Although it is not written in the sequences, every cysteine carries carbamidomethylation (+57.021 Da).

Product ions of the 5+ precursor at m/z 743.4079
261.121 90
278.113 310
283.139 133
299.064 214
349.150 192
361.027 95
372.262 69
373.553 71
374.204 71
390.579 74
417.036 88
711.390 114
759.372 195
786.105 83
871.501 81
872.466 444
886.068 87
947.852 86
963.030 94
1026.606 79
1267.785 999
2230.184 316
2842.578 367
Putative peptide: YNAKPGQLPYILMGDKAIEDLDVRPGDIIKITR
P(correct): 60%
Observed mass: 3712.003 Da
Fragment annotation:
261.121 90 int(PY)
278.113 310 b2
283.139 133 int(PGQ)
299.064 214 n/a
349.150 192 b3
361.027 95 n/a
372.262 69 y6^2+
373.553 71 n/a
374.204 71 n/a
390.579 74 n/a
417.036 88 n/a
711.390 114 n/a
759.372 195 b7
786.105 83 n/a
871.501 81 n/a
872.466 444 b8
886.068 87 n/a
947.852 86 y25^3+
963.030 94 n/a
1026.606 79 y18^2+
1267.785 999 y11
2230.184 316 n/a
2842.578 367 n/a

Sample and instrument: Organism: Nitrososphaera viennensis EN76. Protease: trypsin. Mass spectrometer: Q Exactive Plus. Processing: isotope clusters collapsed and converted to charge 1; other peaks left as measured.